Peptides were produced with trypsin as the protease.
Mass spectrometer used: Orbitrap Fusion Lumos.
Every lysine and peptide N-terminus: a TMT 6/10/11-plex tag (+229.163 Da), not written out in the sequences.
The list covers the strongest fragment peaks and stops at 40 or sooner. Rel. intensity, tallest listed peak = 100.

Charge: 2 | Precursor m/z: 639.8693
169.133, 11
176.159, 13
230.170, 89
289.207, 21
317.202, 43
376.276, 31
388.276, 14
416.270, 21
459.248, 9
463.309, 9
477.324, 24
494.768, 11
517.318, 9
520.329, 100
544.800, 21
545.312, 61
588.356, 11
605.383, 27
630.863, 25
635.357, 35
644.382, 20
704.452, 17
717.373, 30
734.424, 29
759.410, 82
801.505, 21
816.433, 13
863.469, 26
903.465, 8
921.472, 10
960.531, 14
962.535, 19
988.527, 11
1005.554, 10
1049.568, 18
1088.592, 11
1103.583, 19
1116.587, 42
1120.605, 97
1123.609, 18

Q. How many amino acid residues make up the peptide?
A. Residues: 8.

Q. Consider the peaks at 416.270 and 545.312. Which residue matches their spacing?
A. The residue matching the gap of 129.042 is glutamate (E), residue mass 129.043.

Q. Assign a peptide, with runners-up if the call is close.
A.
1) SVEVDGSK (99%)

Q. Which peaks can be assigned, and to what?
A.
| m/z | ion |
|---|---|
| 230.170 | whole tag |
| 289.207 | a1 |
| 317.202 | b1 |
| 376.276 | y1 |
| 388.276 | a2 |
| 416.270 | b2 |
| 463.309 | y2 |
| 517.318 | a3 |
| 520.329 | y3 |
| 545.312 | b3 |
| 630.863 | precursor-H2O++ |
| 635.357 | y4 |
| 644.382 | b4 |
| 734.424 | y5 |
| 759.410 | b5 |
| 816.433 | b6 |
| 863.469 | y6 |
| 903.465 | b7 |
| 962.535 | y7 |

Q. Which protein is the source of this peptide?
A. Propionyl-CoA carboxylase alpha chain, mitochondrial (PCCA, A0A8C0MKC7), residues 585 to 592; number of other genes with the same peptide: 3.

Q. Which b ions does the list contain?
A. b1, b2, b3, b4, b5, b6 and b7.